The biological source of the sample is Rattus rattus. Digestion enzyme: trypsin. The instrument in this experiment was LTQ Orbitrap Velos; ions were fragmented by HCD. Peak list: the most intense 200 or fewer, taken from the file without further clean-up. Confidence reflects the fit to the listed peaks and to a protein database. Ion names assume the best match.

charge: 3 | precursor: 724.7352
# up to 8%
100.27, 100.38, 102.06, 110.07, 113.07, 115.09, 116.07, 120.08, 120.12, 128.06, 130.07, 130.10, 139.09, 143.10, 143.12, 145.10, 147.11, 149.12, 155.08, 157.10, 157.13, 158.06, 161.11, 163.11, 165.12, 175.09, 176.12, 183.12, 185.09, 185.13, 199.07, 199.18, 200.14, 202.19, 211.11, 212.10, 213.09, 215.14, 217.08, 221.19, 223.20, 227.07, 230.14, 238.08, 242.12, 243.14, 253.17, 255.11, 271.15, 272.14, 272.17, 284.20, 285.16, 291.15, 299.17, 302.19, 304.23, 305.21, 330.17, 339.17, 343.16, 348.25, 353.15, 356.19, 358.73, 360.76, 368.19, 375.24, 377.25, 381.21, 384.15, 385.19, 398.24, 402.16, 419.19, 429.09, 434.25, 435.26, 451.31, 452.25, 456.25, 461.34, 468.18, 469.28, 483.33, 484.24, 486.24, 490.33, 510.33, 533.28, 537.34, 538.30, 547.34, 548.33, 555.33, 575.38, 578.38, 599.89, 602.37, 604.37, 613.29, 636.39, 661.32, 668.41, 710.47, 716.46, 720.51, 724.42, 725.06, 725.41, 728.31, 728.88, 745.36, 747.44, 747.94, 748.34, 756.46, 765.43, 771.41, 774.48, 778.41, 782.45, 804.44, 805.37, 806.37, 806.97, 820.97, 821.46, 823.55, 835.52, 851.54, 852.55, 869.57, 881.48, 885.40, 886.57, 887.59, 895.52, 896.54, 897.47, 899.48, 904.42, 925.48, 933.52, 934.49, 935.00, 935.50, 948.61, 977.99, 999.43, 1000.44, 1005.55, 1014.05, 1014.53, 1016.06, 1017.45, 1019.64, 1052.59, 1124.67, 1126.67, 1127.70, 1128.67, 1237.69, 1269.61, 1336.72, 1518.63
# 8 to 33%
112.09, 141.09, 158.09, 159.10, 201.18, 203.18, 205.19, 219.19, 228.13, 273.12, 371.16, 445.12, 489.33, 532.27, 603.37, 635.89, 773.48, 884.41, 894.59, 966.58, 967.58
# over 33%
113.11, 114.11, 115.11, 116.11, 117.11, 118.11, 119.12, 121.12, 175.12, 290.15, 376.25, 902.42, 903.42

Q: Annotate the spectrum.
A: 102.06 Imm-E, 112.09 Imm-R-NH3, 113.11 reporter ion, 114.11 reporter ion, 115.11 reporter ion, 116.11 reporter ion, 117.11 reporter ion, 118.11 reporter ion, 119.12 reporter ion, 120.12 reporter ion, 121.12 reporter ion, 155.08 internal PG, 158.09 y1-NH3, 175.12 y1, 176.12 y1 isotope, 185.09 internal DP-CO, 199.07 internal SE-H2O, 200.14 internal LN-CO, 213.09 internal DP, 215.14 internal EI-CO, 217.08 internal SE, 228.13 internal LN, 242.12 internal PGS, 243.14 internal EI, 272.14 y2-H2O, 273.12 y2-NH3, 284.20 internal LGI, 285.16 internal NLG, 290.15 y2, 291.15 y2 isotope, 305.21 whole tag, 330.17 internal SEI, 348.25 a1, 371.16 internal PGSE, 376.25 b1, 377.25 b1 isotope, 398.24 internal LNLG, 402.16 y3-NH3, 419.19 y3, 461.34 a2, 484.24 internal PGSEI, 489.33 b2, 490.33 b2 isotope, 532.27 y4, 533.28 y4 isotope, 575.38 a3, 578.38 b8++, 603.37 b3, 604.37 b3 isotope, 613.29 internal PGSEIE, 635.89 b9++, 636.39 b9++ isotope, 661.32 y5, 716.46 b4, 728.88 y13++, 747.44 b12-H2O++, 747.94 b12-NH3++, 748.34 y6, 773.48 b5, 774.48 b5 isotope, 805.37 y7, 806.37 y7 isotope, 820.97 b13++, 821.46 b13++ isotope, 884.41 y8-H2O, 885.40 y8-H2O isotope, 886.57 b6, 887.59 b6 isotope, 902.42 y8, 903.42 y8 isotope, 904.42 y8 2nd isotope, 933.52 b15-NH3++, 999.43 y9-H2O, 1000.44 y9-H2O isotope, 1017.45 y9, 1269.61 y11-NH3

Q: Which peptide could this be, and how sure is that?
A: [iTRAQ8plex]-ALNLGILRDPGSEIEDR
Confidence: high, 99%
Also possible: none found